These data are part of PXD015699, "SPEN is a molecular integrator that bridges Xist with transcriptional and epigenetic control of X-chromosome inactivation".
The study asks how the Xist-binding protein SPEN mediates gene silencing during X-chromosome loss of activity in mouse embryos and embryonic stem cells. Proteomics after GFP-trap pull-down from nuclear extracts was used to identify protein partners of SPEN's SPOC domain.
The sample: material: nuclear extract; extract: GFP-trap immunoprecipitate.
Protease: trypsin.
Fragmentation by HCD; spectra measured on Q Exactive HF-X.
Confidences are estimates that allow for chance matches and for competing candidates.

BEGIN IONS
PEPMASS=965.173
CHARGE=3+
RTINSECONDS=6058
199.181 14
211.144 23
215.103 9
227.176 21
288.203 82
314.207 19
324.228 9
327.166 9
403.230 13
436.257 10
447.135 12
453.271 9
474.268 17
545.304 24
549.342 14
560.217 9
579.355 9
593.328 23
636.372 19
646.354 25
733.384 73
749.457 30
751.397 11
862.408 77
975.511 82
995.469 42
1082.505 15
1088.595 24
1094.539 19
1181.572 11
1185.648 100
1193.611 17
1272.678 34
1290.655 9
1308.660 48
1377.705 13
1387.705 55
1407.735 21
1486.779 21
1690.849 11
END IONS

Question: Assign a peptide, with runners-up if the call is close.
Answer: ILSPPAGLLSDEDVVDSPILESTAADLR, very high, 99%

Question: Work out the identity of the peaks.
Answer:
288.203  y2
403.230  y3
474.268  y4
545.304  y5
646.354  y6
733.384  y7
975.511  y9
1088.595  y10
1185.648  y11
593.328  y11^2+
1272.678  y12
1387.705  y13
1486.779  y14
1193.611  y23^2+
1290.655  y25^2+
227.176  b2
314.207  b3
579.355  b6
636.372  b7
749.457  b8
1308.660  b13
1407.735  b14
1690.849  b17-H2O
199.181  a2
211.144  internal PI
215.103  internal DV
324.228  internal PIL
436.257  internal PPAGL
447.135  internal SDED
453.271  internal PILE
549.342  internal PPAGLL

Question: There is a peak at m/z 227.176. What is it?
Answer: Identity of m/z 227.176: b2 - the first 2 residues (IL), charge 1+.